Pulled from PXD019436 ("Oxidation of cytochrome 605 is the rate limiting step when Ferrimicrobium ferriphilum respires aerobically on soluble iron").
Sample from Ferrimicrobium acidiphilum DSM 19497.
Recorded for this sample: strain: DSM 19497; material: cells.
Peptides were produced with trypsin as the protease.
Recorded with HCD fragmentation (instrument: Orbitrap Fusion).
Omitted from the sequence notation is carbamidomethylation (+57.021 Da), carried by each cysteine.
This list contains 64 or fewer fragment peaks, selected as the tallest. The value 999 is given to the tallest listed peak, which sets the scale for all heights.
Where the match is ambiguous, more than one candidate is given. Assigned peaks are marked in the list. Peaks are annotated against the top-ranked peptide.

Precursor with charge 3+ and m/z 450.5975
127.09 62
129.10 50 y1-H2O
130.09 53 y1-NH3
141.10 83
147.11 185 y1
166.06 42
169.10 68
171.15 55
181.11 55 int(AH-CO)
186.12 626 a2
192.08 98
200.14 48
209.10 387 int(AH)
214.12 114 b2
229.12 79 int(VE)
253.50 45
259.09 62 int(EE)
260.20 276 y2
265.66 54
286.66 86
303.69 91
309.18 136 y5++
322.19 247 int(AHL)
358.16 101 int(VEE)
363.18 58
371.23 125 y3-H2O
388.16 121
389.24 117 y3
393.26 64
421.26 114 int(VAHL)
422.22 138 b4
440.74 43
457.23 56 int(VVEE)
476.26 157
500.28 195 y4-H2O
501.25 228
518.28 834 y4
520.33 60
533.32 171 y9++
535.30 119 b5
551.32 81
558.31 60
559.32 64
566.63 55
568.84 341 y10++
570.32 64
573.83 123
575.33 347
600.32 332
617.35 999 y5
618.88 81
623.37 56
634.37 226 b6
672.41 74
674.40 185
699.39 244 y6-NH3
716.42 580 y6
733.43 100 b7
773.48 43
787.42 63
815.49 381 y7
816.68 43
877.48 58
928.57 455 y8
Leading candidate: NVAHLVVVEEIK
How sure: confident
Lower-ranked matches: n/a
Formula: C61H104N16O18
Calculated monoisotopic mass: 1348.7715 Da
Error: -0.6 ppm
Bond coverage: 10 of 11
Source protein: Large ribosomal subunit protein uL30 (rpmD, A0A0D8FWZ1)
Residues: 59-70
Taxon: Ferrimicrobium acidiphilum